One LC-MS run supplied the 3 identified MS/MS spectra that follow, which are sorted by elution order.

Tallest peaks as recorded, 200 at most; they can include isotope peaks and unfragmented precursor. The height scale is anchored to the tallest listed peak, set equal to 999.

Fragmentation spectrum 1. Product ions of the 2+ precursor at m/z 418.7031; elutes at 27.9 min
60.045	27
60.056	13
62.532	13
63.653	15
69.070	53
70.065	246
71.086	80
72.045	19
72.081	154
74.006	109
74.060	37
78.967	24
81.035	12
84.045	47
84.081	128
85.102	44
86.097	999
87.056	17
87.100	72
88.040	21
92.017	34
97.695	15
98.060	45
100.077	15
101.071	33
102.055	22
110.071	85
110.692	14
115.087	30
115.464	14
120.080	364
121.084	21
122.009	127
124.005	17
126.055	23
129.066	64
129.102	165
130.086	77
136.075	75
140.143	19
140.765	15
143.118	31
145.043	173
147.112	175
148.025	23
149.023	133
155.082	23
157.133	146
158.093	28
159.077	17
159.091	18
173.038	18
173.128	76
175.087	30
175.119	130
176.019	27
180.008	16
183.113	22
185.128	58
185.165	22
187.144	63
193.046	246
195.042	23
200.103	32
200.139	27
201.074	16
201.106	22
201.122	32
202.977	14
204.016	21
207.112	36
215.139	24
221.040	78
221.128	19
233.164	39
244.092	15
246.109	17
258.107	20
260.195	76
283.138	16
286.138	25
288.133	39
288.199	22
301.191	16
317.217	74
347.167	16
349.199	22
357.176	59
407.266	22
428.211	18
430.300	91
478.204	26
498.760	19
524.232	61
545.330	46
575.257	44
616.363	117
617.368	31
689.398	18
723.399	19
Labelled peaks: imm(K-NH3) 84.081, imm(L/I) 86.097, imm(L/I) iso1 87.100, imm(D) 88.040, a1 122.009, y1-H2O 129.102, y1-NH3 130.086, y1 147.112, a2 193.046, b2 221.040, internal AAD 258.107, y2 260.195, internal DLG 286.138, y3 317.217, internal ADLG 357.176, y4 430.300, y5 545.330, y6 616.363, y6 iso1 617.368
Shortlist:
1) C[+45.9877]AADLGLK (probable, 90%)
Neutral mass: 835.392 Da

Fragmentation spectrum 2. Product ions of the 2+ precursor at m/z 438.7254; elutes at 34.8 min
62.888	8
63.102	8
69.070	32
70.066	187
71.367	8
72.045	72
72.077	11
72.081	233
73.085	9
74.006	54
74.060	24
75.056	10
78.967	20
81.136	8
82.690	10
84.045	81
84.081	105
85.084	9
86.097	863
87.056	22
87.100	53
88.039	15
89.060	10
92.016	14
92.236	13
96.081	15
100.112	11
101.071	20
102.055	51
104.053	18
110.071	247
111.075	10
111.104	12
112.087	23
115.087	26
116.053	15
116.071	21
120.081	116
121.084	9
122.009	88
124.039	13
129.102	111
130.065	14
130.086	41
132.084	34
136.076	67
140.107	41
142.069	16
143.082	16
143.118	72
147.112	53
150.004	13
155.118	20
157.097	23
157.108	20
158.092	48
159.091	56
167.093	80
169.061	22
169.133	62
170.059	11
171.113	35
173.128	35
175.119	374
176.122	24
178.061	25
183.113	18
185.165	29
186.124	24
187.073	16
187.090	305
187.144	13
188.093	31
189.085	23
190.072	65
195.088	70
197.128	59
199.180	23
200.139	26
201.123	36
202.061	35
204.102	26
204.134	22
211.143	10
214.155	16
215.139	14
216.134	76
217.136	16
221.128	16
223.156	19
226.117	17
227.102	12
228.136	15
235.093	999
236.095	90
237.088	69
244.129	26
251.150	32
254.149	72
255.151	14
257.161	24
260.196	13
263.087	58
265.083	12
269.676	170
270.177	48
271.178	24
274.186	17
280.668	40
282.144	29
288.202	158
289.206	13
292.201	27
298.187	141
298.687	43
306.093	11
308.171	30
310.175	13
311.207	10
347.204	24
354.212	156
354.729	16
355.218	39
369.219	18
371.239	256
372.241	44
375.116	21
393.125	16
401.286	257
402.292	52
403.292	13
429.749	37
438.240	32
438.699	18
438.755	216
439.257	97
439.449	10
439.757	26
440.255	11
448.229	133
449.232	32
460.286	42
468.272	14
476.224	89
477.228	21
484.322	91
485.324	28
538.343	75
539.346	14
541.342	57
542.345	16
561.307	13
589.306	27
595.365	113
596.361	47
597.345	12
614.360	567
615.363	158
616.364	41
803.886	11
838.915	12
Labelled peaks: imm(P) 70.066, imm(V) 72.081, imm(V) iso1 73.085, imm(L/I) 86.097, imm(L/I) iso1 87.100, imm(R-NH3) 112.087, internal VG-CO 129.102, internal VG 157.097, y1-H2O 157.108, y1-NH3 158.092, internal PV-CO 169.133, y1 175.119, y1 iso1 176.122, internal PV 197.128, y4-NH3(2+) 221.128, internal VGS-H2O 226.117, a2 235.093, a2 iso1 236.095, internal VGS 244.129, y2-NH3 257.161, b2 263.087, y2 274.186, internal C[+45.9877]VG 306.093, y3-NH3 354.212, y3-NH3 iso1 355.218, y3 371.239, y3 iso1 372.241, internal C[+45.9877]VGS 393.125, y6 614.360, y6 iso1 615.363, y6 iso2 616.364
Shortlist:
1) LC[+45.9877]VGSPVR (probable, 85%)
2) something unlisted (outside chance, 15%)
Neutral mass: 875.436 Da

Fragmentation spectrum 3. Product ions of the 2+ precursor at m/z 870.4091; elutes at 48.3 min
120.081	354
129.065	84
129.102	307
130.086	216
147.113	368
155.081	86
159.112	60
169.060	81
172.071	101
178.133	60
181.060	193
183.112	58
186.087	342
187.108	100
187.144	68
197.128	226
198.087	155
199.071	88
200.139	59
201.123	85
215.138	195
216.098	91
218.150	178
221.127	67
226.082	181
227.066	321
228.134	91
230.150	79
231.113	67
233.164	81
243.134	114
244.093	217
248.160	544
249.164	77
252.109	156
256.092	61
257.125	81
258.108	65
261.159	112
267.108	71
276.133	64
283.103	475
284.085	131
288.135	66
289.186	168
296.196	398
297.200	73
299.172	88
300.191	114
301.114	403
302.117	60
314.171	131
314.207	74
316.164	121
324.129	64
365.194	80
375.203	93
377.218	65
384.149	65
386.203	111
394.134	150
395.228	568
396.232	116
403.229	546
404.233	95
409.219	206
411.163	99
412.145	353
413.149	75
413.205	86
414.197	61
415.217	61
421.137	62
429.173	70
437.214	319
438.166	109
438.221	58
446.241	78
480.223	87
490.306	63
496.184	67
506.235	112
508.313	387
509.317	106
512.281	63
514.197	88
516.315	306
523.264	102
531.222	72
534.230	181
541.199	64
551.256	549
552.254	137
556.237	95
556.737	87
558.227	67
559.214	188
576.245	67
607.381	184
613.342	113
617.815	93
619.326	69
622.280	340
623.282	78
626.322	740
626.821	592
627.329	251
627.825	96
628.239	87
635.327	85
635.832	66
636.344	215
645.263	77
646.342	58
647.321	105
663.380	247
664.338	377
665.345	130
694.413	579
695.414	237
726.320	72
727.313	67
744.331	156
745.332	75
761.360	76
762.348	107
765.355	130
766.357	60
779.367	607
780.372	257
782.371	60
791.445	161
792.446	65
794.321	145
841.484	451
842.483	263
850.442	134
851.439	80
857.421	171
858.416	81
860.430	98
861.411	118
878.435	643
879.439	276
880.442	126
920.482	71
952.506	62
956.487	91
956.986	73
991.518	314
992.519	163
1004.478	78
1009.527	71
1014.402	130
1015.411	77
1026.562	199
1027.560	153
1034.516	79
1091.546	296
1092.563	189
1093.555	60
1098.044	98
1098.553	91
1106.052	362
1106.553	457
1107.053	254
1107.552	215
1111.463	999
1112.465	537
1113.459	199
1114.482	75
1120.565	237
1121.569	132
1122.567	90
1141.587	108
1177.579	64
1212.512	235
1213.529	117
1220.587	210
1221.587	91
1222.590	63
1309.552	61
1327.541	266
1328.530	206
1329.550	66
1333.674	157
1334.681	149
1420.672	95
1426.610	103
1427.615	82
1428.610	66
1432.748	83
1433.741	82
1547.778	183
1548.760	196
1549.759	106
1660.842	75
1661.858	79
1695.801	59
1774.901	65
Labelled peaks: a2 187.144, b2-H2O 197.128, b2 215.138, b3-H2O 296.196, b3-H2O iso1 297.200, b3 314.207, y3-NH3 421.137, y10(2+) 556.237, y10(2+) iso1 556.737, y5 622.280, y5 iso1 623.282, y7 794.321, prec-H2O(2+) 861.411, y10 1111.463, y10 iso1 1112.465, y10 iso2 1113.459, y11 1212.512, y12 1327.541, y13 1426.610, y13 iso1 1427.615, y13 iso2 1428.610
Shortlist:
1) LTVVDTPGYGDAINC[+45.9877]R (probable, 90%)
Neutral mass: 1738.804 Da

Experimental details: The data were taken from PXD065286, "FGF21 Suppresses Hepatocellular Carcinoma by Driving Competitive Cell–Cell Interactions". Species sampled: Canis lupus familiaris. Sample details: strain: MDCK; material: cells; genotype: FLAG-tagged ASK1 stable expression with tetracycline-inducible Scrib shRNA; extract: biotin switch, anti-FLAG immunoprecipitation of ASK1, trypsin digest. Peptides were produced with trypsin as the protease. The peptides were measured on Q Exactive.